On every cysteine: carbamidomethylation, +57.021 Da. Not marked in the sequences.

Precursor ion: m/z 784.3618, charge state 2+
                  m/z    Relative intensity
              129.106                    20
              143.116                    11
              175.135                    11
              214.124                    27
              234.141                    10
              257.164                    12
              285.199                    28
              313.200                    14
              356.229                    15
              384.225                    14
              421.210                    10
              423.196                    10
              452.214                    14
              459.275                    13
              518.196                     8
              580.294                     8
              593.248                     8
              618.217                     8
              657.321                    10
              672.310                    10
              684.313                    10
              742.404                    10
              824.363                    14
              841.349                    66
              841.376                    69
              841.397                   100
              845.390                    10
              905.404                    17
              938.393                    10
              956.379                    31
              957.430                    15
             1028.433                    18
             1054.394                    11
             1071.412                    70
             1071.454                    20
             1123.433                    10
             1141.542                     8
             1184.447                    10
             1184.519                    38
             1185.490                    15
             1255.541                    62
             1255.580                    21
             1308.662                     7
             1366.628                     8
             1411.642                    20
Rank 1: GVGVALDDPYENYR
Confidence in the match: 0.90
Mods: none | Elemental formula: C69H102N18O24 | Calculated mass: 1566.7314 Da | Intensity explained: 29% | Protein: Calcium homeostasis endoplasmic reticulum protein (CHERP, Q8IWX8) | Protein positions: 885-898 | Observed mass: 1566.709 Da
Assigned peaks:
y6 841.376
y8 1071.454
y9 1184.519
y10 1255.541
y12 1411.642
b5 384.225
y6-NH3 824.363
y7-H2O 938.393
y8-NH3 1054.394
a5 356.229

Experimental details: In terms of species, the sample is from Homo sapiens. Recorded for this sample: strain: induced pluripotent stem cell line 606A1, passage 46; material: cell lysate. Enzyme: trypsin. For these measurements the instrument was TripleTOF 5600.